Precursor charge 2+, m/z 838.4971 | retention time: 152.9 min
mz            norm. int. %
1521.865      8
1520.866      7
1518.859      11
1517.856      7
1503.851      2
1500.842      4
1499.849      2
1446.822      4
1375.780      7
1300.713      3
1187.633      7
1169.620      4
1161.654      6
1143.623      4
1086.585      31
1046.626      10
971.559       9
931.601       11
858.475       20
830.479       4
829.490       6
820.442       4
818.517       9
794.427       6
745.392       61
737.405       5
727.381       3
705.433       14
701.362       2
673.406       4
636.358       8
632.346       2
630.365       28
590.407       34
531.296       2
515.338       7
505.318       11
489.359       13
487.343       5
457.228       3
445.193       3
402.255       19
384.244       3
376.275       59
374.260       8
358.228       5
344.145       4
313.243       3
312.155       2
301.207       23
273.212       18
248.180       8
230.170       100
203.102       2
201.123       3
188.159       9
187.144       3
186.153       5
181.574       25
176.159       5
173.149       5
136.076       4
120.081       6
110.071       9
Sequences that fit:
1. [TMT6plex]-ATLDDLLDTLK[TMT6plex] | 99%
PTMs: a TMT 6/10/11-plex tag on the N-terminus and a TMT 6/10/11-plex tag on K11
Chemical formula: C69[13C]8H132N14[15N]2O24
Cleavages seen: 10 of 10
From protein: Centrosomal protein of 131 kDa (Cep131, Q62036)
Residues: 440-450
Organism: Mus musculus
Stretches of unproven order: none
Fragment assignments: 230.17: intact tag | 273.21: a1 | 301.21: b1 | 344.15: internal LDD | 374.26: a2 | 376.28: y1 | 384.24: b2-18 | 402.26: b2 | 445.19: internal TLDD | 457.23: internal LDDL | 487.34: a3 | 489.36: y2 | 515.34: b3 | 590.41: y3 | 630.37: b4 | 705.43: y4 | 727.38: b5-18 | 745.39: b5 | 818.52: y5 | 829.49: parent-18^2 | 830.48: a6 | 858.48: b6 | 931.60: y6 | 971.56: b7 | 1046.63: y7 | 1086.59: b8 | 1161.65: y8 | 1169.62: b9-18 | 1187.63: b9 | 1300.71: b10 | 1375.78: y10

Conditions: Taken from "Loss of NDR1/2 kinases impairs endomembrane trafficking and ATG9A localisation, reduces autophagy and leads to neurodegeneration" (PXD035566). The sample was taken from Mus musculus. The sample: strain: C57BL/6J background; material: hippocampus; time: postnatal day 20; extract: total proteome (phospho-enrichment flow-through), high-pH reversed-phase fraction; tmt mix: 5 control and 5 Ndr1/2 double knockout hippocampi; fraction: high-pH fraction 4. Proteins were proteolysed with trypsin. The peptide ions were fragmented by HCD; the mass spectrometer was Orbitrap Eclipse.